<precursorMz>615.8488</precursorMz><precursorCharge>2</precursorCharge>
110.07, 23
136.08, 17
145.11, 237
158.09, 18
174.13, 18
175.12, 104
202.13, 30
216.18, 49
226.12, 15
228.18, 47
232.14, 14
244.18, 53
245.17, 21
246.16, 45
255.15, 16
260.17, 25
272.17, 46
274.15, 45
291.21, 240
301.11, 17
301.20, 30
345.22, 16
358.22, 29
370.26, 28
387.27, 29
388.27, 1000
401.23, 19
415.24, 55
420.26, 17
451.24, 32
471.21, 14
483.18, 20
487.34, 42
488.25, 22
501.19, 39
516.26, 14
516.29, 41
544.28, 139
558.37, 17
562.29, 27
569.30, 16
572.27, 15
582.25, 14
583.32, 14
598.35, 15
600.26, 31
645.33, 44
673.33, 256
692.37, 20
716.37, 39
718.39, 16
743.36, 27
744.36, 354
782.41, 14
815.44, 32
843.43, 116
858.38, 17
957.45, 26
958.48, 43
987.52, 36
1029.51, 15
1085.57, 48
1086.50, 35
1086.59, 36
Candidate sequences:
  [+144.1021]-VGGGEEAVPK[+144.1021] [0.99]
Monoisotopic mass: 1229.6859 Da
Precursor mass error: -2.3 ppm
Share of listed intensity explained: 72%
Bond coverage: 9 of 9
From protein: Fibronectin type III domain-containing protein 8 (Fndc8, Q9D2H8)
Taxon: Mus musculus
Observed mass: 1229.683 Da
Residues whose order the peaks leave open: none
Fragment ions:
ion	m/z
y1	291.21
y2	388.27
y3	487.34
y4	558.37
y9	987.52
b1	244.18
b2	301.20
b3	358.22
b4	415.24
b5	544.28
b6	673.33
b7	744.36
b8	843.43
y2-18	370.26
a1	216.18
a5	516.29
a6	645.33
a7	716.37
a8	815.44
int GGGE	301.11
tag ion	145.11

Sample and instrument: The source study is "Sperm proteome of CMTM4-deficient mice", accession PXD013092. The sample material stems from Mus musculus. Proteins were proteolysed with trypsin. Spectra from Q Exactive.